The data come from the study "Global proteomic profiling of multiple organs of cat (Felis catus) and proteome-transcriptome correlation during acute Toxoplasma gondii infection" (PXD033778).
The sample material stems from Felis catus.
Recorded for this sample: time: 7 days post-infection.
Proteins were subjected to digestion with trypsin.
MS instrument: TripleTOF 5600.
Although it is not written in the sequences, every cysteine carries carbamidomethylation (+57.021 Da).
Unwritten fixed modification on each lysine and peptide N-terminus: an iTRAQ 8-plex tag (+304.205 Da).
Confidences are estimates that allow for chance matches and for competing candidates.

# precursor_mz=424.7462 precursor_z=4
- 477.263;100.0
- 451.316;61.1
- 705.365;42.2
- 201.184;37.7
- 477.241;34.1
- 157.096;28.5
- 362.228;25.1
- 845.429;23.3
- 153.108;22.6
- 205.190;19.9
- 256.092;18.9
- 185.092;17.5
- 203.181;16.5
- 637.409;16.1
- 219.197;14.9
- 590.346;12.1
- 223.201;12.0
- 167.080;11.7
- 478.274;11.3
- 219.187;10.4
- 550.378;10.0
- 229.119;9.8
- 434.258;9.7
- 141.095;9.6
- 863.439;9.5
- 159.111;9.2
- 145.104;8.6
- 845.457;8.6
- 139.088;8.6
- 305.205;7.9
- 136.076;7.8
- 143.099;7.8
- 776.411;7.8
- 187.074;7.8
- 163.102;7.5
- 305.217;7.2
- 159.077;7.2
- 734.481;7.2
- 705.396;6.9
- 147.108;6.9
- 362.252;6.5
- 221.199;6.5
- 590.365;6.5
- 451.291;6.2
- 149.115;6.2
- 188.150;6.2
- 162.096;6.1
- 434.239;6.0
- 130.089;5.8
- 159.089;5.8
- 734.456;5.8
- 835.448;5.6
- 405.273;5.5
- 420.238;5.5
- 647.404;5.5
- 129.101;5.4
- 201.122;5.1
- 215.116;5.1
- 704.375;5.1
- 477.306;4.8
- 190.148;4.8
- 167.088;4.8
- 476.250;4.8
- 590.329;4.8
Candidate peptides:
* GDLDASVPSVK, 0.99
Chemical formula: C60[13C]14H126N18[15N]2O24
Monoisotopic mass: 1694.9664 Da
Precursor mass error: -6.3 ppm
Taxon: Felis catus
Observed mass: 1694.956 Da
Residues whose order the peaks leave open: none
Fragment annotation: y1 451.32, y2 550.38, y3 637.41, y4 734.48, b1 362.23, b2 477.26, b3 590.35, b4 705.37, b5 776.41, b6 863.44, b6-H2O 845.43, a6 835.45, parent-H2O⁴⁺ 420.24